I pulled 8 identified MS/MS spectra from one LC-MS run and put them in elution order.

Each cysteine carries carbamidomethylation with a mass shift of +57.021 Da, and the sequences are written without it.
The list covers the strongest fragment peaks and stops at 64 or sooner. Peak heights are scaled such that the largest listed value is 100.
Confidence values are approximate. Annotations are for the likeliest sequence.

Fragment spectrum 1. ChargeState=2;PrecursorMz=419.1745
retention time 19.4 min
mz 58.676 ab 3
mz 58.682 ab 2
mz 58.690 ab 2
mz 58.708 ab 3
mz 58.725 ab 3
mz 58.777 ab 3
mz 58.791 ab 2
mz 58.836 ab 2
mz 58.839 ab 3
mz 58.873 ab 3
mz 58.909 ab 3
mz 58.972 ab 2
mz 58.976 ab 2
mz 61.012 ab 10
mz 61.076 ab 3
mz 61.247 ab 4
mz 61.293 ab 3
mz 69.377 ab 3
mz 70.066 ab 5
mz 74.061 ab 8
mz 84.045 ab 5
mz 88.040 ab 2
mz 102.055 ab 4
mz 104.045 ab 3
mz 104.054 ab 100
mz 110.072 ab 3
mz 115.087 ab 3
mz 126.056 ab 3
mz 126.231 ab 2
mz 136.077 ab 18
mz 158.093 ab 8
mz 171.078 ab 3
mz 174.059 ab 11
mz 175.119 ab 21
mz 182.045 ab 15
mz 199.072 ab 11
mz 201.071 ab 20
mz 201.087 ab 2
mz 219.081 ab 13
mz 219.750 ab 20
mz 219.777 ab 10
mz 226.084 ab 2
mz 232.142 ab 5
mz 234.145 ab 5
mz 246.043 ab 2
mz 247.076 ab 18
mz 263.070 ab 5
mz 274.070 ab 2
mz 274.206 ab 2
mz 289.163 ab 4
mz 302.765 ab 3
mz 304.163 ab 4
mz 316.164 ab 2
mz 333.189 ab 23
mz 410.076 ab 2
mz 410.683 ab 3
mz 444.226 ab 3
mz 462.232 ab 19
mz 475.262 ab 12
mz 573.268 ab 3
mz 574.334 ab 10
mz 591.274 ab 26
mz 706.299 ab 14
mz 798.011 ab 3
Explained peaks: 175.119 -> y_1 +R | 232.142 -> y_2 +G | 333.189 -> y_3 +T | 462.232 -> y_4 +E | 591.274 -> y_5 +E | 706.299 -> y_6 +D | 247.076 -> b_2 +MD | 158.093 -> y_1-NH3 | 316.164 -> y_3-NH3 | 444.226 -> y_4-H2O | 573.268 -> y_5-H2O | 219.081 -> a_2 | 74.061 -> T immonium | 84.045 -> E-H2O immonium | 88.040 -> D immonium | 102.055 -> E immonium | 104.054 -> M immonium
Proposed peptides:
1. MDEETGR: 0.99
Calculated mass: 836.3334 Da

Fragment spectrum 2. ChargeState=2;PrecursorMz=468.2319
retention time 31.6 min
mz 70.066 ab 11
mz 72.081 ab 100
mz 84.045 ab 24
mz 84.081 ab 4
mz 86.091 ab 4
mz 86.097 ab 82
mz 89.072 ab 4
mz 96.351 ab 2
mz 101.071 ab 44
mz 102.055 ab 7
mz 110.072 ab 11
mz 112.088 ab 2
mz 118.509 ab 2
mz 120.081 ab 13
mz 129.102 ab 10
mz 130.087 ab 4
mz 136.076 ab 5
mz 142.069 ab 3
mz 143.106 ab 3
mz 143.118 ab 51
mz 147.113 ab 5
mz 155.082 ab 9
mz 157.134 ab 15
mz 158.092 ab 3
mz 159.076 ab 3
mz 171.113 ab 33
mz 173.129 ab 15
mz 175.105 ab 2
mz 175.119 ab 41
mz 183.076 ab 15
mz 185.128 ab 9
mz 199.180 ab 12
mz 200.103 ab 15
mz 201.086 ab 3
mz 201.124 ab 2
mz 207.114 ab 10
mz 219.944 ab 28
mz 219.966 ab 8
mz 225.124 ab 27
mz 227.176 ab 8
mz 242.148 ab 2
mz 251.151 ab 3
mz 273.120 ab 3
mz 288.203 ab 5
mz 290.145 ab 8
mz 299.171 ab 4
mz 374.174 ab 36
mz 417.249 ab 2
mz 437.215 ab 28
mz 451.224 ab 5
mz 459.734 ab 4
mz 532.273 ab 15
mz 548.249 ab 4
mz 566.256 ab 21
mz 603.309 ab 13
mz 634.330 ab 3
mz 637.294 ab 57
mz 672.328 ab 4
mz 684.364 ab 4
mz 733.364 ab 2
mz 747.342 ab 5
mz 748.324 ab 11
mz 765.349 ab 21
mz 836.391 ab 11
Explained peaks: 175.119 -> y_1 +R | 290.145 -> y_2 +D | 437.215 -> y_3 +F | 566.256 -> y_4 +E | 637.294 -> y_5 +A | 765.349 -> y_6 +Q | 836.391 -> y_7 +A | 171.113 -> b_2 +VA | 299.171 -> b_3 +Q | 158.092 -> y_1-NH3 | 273.120 -> y_2-NH3 | 548.249 -> y_4-H2O | 747.342 -> y_6-H2O | 748.324 -> y_6-NH3 | 374.174 -> y_6-H2O²⁺ | 143.118 -> a_2 | 183.076 -> int. AE-H2O | 200.103 -> int. AQ | 201.086 -> int. AE | 72.081 -> V immonium | 84.045 -> E-H2O immonium | 101.071 -> Q immonium | 102.055 -> E immonium | 112.088 -> R-NH3 immonium | 120.081 -> F immonium
Proposed peptides:
1. VAQAEFDR: 0.99
Calculated mass: 934.4508 Da

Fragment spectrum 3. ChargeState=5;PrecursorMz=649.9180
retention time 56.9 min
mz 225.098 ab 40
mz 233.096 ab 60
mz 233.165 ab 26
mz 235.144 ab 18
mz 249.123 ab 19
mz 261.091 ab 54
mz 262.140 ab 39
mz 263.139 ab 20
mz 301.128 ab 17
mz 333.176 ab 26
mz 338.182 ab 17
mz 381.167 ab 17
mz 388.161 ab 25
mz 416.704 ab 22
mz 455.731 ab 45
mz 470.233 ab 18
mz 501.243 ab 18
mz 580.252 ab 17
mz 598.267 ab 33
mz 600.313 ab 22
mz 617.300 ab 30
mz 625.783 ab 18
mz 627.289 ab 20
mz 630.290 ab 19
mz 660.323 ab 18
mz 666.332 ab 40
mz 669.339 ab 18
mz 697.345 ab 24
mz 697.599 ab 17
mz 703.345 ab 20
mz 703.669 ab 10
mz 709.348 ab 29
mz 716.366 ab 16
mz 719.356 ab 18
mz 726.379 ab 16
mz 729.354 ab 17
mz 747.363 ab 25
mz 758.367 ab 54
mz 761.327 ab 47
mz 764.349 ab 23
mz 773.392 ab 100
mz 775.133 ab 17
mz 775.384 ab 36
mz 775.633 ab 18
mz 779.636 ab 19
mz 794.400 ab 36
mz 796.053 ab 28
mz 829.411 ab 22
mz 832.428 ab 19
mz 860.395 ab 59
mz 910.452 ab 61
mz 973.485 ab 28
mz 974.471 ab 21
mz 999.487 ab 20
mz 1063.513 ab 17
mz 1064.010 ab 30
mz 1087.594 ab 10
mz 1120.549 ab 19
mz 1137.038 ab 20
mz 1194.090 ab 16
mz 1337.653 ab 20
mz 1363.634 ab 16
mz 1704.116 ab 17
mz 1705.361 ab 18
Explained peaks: 262.140 -> y_2 +DK | 333.176 -> y_3 +A | 470.233 -> y_4 +H | 617.300 -> y_5 +F | 716.366 -> y_6 +V | 773.392 -> y_7 +G | 910.452 -> y_8 +H | 455.731 -> y_8²⁺ | 1337.653 -> y_12 | 669.339 -> y_12²⁺ | 794.400 -> y_14²⁺ +HI | 666.332 -> y_18³⁺ | 1063.513 -> y_19²⁺ +E | 709.348 -> y_19³⁺ | 1137.038 -> y_20²⁺ +F | 758.367 -> y_20³⁺ | 796.053 -> y_21³⁺ +L | 261.091 -> b_2 +ME | 598.267 -> b_5 +ISH | 761.327 -> b_6 +Y | 381.167 -> b_6²⁺ | 860.395 -> b_7 +V | 973.485 -> b_8 +L | 1120.549 -> b_9 +F | 703.669 -> b_18³⁺ | 660.323 -> y_12-H2O²⁺ | 580.252 -> b_5-H2O | 233.096 -> a_2 | 225.098 -> int. SH | 235.144 -> int. YV-CO | 263.139 -> int. YV | 301.128 -> int. HY | 338.182 -> int. ISH | 388.161 -> int. SHY | 501.243 -> int. ISHY | 1064.010 -> y_19²⁺ iso1
Proposed peptides:
1. MEISHYVLFEGQSHHIAENIHGVFHADK: 0.99
Calculated mass: 3244.5513 Da

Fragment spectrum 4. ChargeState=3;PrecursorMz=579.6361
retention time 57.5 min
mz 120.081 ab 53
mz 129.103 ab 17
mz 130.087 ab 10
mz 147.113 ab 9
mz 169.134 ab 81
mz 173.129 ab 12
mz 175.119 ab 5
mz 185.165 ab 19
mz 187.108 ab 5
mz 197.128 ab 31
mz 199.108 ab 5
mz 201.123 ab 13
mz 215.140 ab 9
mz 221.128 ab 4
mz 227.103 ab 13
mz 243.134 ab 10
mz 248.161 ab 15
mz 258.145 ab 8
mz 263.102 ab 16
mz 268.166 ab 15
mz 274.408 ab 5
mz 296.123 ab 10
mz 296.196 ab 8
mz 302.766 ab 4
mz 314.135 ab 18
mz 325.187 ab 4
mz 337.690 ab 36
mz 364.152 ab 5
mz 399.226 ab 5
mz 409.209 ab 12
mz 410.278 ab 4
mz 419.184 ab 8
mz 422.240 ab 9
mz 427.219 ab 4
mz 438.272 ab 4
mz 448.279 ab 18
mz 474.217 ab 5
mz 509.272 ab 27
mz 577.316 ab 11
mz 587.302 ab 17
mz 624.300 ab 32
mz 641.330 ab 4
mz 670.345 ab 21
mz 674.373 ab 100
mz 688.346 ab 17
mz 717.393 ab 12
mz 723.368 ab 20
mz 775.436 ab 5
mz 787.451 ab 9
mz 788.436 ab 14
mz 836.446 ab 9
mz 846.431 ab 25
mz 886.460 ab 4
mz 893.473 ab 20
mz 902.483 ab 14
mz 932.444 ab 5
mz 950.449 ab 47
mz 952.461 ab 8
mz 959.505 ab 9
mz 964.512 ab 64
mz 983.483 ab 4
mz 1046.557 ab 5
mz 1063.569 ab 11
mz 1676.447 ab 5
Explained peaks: 147.113 -> y_1 +K | 248.161 -> y_2 +T | 448.279 -> y_4 +SI | 577.316 -> y_5 +E | 674.373 -> y_6 +P | 337.690 -> y_6²⁺ | 787.451 -> y_7 +L | 902.483 -> y_8 +D | 474.217 -> b_4 | 587.302 -> b_5 +L | 688.346 -> b_6 +T | 950.449 -> b_8 +FD | 129.103 -> y_1-H2O | 130.087 -> y_1-NH3 | 199.108 -> b_2-NH3 | 670.345 -> b_6-H2O | 409.209 -> b_7-H2O²⁺ | 932.444 -> b_8-H2O | 296.123 -> int. PES-H2O | 314.135 -> int. PES | 364.152 -> int. TFD | 427.219 -> int. LPES | 120.081 -> F immonium
Proposed peptides:
1. KSEELTFDLPESITK: 0.99
Calculated mass: 1735.8880 Da

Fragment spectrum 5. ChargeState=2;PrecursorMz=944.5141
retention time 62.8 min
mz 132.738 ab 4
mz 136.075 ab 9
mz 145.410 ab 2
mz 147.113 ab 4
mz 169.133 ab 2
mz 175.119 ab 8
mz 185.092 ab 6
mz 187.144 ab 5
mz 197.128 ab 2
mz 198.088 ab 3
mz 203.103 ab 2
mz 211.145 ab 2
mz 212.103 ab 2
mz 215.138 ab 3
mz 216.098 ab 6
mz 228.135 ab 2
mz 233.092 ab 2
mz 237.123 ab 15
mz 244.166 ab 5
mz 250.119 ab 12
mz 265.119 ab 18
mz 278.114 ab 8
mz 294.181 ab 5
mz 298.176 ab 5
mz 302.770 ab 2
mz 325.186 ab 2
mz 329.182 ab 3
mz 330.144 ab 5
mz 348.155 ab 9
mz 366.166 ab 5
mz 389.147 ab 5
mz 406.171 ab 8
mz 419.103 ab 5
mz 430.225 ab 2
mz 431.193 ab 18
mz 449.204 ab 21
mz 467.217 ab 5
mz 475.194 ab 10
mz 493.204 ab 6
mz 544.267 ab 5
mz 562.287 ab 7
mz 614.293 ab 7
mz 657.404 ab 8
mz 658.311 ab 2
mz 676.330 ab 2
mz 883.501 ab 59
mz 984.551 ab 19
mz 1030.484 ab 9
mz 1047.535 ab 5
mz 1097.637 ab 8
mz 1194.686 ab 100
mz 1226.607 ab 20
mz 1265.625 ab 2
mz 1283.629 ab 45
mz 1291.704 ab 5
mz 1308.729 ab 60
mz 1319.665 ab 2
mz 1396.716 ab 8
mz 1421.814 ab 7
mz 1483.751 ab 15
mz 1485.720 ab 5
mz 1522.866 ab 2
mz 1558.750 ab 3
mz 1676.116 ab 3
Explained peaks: 175.119 -> y_1 +R | 657.404 -> y_6 | 883.501 -> y_8 +PE | 984.551 -> y_9 +T | 1097.637 -> y_10 +L | 1194.686 -> y_11 +P | 1308.729 -> y_12 +N | 1421.814 -> y_13 +I | 1522.866 -> y_14 +T | 265.119 -> b_2 +TY | 366.166 -> b_3 +T | 467.217 -> b_4 +T | 1291.704 -> y_12-NH3 | 348.155 -> b_3-H2O | 449.204 -> b_4-H2O | 562.287 -> b_5-H2O | 676.330 -> b_6-H2O | 237.123 -> a_2 | 185.092 -> int. TT-H2O | 187.144 -> int. TI-CO | 197.128 -> int. TI-H2O | 203.103 -> int. TT | 211.145 -> int. PL | 212.103 -> int. NP | 215.138 -> int. TI | 228.135 -> int. IN | 325.186 -> int. INP | 329.182 -> int. TIN | 136.075 -> Y immonium
Proposed peptides:
1. TYTTINPLTPELGAQLR: 0.99
Calculated mass: 1887.0102 Da
Probable co-eluting peptide: NYQSIGPVSSLEFYER/2 at m/z 944.96, with 278.114 -> b_2 | 406.171 -> b_3 | 493.204 -> b_4 | 614.293 -> y_4 | 1030.484 -> y_8 | 1226.607 -> y_10 | 1283.629 -> y_11 | 1396.716 -> y_12 | 1483.751 -> y_13

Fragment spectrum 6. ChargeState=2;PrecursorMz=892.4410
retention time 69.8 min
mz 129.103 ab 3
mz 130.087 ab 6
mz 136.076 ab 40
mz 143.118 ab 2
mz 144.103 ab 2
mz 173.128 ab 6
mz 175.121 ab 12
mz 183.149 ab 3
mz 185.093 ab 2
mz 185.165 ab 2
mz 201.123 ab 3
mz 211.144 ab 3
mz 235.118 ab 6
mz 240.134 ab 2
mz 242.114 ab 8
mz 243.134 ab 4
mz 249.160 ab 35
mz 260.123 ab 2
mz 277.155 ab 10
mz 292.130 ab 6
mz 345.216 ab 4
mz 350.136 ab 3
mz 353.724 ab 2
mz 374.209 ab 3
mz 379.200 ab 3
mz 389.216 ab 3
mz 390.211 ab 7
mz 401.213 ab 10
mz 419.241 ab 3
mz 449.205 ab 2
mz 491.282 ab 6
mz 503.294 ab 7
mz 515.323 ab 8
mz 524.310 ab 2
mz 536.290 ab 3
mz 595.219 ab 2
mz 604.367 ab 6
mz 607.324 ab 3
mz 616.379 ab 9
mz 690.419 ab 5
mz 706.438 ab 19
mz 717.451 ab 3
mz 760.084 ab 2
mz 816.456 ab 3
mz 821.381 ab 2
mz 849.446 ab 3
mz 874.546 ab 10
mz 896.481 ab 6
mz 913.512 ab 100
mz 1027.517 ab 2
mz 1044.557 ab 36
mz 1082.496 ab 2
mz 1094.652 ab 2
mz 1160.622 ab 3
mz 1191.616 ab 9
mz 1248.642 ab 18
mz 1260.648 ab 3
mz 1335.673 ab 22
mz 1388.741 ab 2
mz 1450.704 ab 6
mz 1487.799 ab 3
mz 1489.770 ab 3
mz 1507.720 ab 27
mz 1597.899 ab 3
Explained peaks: 175.121 -> y_1 +R | 390.211 -> y_3 +TN | 503.294 -> y_4 +L | 616.379 -> y_5 +L | 816.456 -> y_7 +AE | 913.512 -> y_8 +P | 1044.557 -> y_9 +M | 1191.616 -> y_10 +F | 1248.642 -> y_11 +G | 1335.673 -> y_12 +S | 1450.704 -> y_13 +D | 1507.720 -> y_14 +G | 277.155 -> b_2 +YL | 449.205 -> b_4 +GD | 896.481 -> y_8-NH3 | 1027.517 -> y_9-NH3 | 249.160 -> a_2 | 243.134 -> int. EL | 292.130 -> int. SGF | 524.310 -> int. PAELL | 136.076 -> Y immonium
Proposed peptides:
1. YLGDSGFMPAELLTNR: 0.99
Calculated mass: 1782.8611 Da

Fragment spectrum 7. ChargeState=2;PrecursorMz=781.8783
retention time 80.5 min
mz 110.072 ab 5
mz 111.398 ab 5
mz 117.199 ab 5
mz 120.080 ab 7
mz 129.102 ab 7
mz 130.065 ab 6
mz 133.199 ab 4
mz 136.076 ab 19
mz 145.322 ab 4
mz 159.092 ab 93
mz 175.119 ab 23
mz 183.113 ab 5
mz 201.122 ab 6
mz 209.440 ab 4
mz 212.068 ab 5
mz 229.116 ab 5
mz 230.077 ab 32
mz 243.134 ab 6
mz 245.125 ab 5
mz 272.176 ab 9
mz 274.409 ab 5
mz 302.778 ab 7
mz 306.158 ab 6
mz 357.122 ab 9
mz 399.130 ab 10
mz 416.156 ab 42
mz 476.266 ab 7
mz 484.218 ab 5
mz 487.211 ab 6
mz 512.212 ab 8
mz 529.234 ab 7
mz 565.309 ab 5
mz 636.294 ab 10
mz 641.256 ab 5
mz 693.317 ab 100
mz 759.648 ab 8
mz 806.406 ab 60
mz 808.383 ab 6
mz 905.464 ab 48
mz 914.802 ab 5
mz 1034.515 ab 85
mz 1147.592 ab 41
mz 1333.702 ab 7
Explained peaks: 175.119 -> y_1 +R | 306.158 -> y_2 +M | 476.266 -> y_4 +GI | 636.294 -> y_5 +C | 693.317 -> y_6 +G | 806.406 -> y_7 +L | 905.464 -> y_8 +V | 1034.515 -> y_9 +E | 1147.592 -> y_10 +L | 230.077 -> b_2 +DN | 416.156 -> b_3 +W | 529.234 -> b_4 +L | 212.068 -> b_2-H2O | 399.130 -> b_3-NH3 | 512.212 -> b_4-NH3 | 641.256 -> b_5-NH3 | 201.122 -> int. EV-CO | 229.116 -> int. EV | 243.134 -> int. LE | 159.092 -> W immonium
Proposed peptides:
1. DNWLEVLGCGIMR: 0.99
Calculated mass: 1561.7381 Da

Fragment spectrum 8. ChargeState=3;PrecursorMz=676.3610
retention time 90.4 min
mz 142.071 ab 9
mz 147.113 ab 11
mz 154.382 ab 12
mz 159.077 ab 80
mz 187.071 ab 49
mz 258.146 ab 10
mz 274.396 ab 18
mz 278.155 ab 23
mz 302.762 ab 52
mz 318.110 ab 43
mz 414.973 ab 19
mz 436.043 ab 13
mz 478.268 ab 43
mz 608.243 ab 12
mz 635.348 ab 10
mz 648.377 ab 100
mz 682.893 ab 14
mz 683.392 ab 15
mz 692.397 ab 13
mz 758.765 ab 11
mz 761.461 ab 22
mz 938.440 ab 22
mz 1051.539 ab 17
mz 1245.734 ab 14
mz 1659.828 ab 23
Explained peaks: 147.113 -> y_1 +K | 278.155 -> y_2 +M | 478.268 -> y_4 +SL | 648.377 -> y_6 +AV | 761.461 -> y_7 +I | 1245.734 -> y_12 | 187.071 -> b_2 +DA | 318.110 -> b_3 +M | 938.440 -> b_9 | 1051.539 -> b_10 +L | 682.893 -> y_13-H2O²⁺ | 683.392 -> y_13-NH3²⁺ | 159.077 -> a_2 | 258.146 -> int. AVS
Proposed peptides:
1. DAMVEVHGVLNTIAVSLMK: 0.99
Calculated mass: 2026.0591 Da

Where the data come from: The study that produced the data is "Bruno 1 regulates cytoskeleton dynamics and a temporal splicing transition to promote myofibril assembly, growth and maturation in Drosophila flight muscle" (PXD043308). Sample organism: Drosophila melanogaster. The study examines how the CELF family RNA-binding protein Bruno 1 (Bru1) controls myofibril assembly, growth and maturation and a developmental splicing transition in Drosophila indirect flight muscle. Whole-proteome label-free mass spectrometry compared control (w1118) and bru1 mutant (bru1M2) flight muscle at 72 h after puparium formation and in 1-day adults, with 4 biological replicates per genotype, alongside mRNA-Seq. Experimental condition: material: flight muscle. Proteolysis: trypsin. MS instrument: Q Exactive HF | fragmentation: HCD.